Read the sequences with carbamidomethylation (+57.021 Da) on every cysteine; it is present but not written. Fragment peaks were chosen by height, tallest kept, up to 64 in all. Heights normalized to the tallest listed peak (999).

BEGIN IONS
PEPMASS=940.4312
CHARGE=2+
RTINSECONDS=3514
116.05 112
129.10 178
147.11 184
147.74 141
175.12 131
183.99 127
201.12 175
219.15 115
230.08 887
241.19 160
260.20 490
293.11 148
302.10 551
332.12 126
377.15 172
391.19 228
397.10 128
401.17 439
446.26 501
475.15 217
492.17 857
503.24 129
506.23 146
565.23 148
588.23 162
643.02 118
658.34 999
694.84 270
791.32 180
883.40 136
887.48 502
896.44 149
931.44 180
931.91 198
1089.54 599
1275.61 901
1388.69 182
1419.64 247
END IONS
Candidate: DNFDLGESDTKPDGELK
Conf.: 99%
Theoretical neutral mass: 1878.8483 Da | Precursor error: -0.2 ppm | Explained intensity: 68% | Neutral mass: 1878.848 Da | Order taken from the database: D1-N2, G6-E7, S8-D9, T10-K11, P12-D13, G14-E15
What each peak is: 129.10 is y1-H2O, 147.11 is y1, 230.08 is b2, 260.20 is y2, 377.15 is b3, 446.26 is y4, 475.15 is b4-NH3, 492.17 is b4, 588.23 is b5-NH3, 658.34 is y6, 694.84 is y13(2+), 791.32 is b7, 887.48 is y8, 931.44 is precursor-H2O(2+), 931.91 is precursor-NH3(2+), 1089.54 is y10, 1275.61 is y12, 1388.69 is y13

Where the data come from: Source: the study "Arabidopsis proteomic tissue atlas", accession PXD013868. The biological source of the sample is Arabidopsis thaliana. Recorded for this sample: strain: Columbia-0; genotype: wild type. Proteins were cut into peptides with trypsin. The measurements used Q Exactive HF as the mass spectrometer and HCD for fragmentation.